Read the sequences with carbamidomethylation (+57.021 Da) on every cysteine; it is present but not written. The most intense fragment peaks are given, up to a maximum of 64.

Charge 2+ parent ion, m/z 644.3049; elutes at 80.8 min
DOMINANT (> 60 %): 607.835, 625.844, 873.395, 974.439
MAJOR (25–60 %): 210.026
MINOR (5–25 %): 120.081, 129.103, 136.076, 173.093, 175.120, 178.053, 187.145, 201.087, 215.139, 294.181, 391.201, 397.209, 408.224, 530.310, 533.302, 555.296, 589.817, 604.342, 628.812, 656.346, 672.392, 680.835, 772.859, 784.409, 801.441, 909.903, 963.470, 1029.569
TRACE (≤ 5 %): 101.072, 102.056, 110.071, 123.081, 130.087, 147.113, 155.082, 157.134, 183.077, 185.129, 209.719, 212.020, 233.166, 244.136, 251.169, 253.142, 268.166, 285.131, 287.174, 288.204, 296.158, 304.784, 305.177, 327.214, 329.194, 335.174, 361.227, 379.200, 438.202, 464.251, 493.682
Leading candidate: EALTGCTFNFK 0.99
Monoisotopic mass: 1286.5965 Da | Precursor error: -1.0 ppm | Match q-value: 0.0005 | Protein's organism: Chlamydomonas reinhardtii | Neutral mass: 1286.595 Da | Residues whose order the peaks leave open: E1-A2, G5-C6
Identified fragments:
102.06: a1
120.08: imm F
129.10: y1-H2O
130.09: y1-NH3
147.11: y1
173.09: a2
183.08: b2-H2O
201.09: b2
294.18: y2
296.16: b3-H2O
391.20: y3-NH3
397.21: b4-H2O
408.22: y3
555.30: y4
656.35: y5
873.40: y7
974.44: y8

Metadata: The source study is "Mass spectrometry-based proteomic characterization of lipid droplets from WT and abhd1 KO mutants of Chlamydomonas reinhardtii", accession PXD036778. Material from Chlamydomonas reinhardtii was analysed. Conditions of this sample: material: isolated lipid droplets; treatment: nitrogen starvation; genotype: abhd1-2 knockout. Proteolysis: trypsin. Run on Q Exactive HF.